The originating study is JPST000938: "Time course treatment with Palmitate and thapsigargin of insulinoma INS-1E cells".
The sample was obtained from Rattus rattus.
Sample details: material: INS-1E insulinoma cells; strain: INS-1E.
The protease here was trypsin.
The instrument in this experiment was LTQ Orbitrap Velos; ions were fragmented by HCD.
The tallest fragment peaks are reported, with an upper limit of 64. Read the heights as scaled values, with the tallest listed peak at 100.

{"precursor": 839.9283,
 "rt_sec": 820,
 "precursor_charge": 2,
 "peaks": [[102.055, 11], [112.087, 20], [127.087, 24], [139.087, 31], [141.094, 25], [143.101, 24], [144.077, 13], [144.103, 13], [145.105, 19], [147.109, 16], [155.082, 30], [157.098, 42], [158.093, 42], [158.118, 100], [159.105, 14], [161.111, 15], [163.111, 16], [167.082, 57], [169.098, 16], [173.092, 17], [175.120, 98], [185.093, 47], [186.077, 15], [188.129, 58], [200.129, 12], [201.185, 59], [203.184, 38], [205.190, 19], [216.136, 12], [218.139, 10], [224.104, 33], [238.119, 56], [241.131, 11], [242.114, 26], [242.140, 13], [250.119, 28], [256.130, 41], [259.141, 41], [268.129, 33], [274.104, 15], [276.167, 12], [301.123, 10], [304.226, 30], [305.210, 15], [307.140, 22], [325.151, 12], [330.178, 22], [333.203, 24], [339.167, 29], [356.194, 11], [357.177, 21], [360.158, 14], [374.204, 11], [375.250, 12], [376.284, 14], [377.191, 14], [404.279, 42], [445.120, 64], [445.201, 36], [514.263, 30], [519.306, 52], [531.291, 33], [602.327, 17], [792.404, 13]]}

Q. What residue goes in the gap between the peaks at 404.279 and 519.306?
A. Measured gap 115.027 versus residue mass 115.027: a match to aspartate (D).

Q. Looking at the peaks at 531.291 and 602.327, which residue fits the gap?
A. They sit 71.036 apart, and that matches alanine (A) (residue mass 71.037).

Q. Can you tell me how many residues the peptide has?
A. The peptide is 14 residues long.

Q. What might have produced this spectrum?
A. [+304.2054]-VDSEGPSTAPSATR
Conf.: 99%

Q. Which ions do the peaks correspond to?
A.
| m/z | ion |
|---|---|
| 102.06 | immonium E |
| 112.09 | immonium R-NH3 |
| 158.09 | y1-NH3 |
| 175.12 | y1 |
| 224.10 | int(GPS-H2O) |
| 238.12 | int(APS-H2O) |
| 242.11 | int(GPS) |
| 256.13 | int(APS) |
| 259.14 | y2-NH3 |
| 274.10 | int(SEG) |
| 276.17 | y2 |
| 305.21 | cleaved tag |
| 330.18 | y3-NH3 |
| 357.18 | int(PSTA) |
| 376.28 | a1 |
| 404.28 | b1 |
| 514.26 | y5-NH3 |
| 519.31 | b2 |
| 531.29 | y5 |
| 602.33 | y6 |
| 792.40 | b5 |

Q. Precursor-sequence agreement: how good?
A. A theoretical m/z of 839.9311 puts the error at -3.3 ppm.

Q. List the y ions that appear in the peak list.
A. y1, y2, y5 and y6.

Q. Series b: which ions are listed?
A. b1, b2 and b5.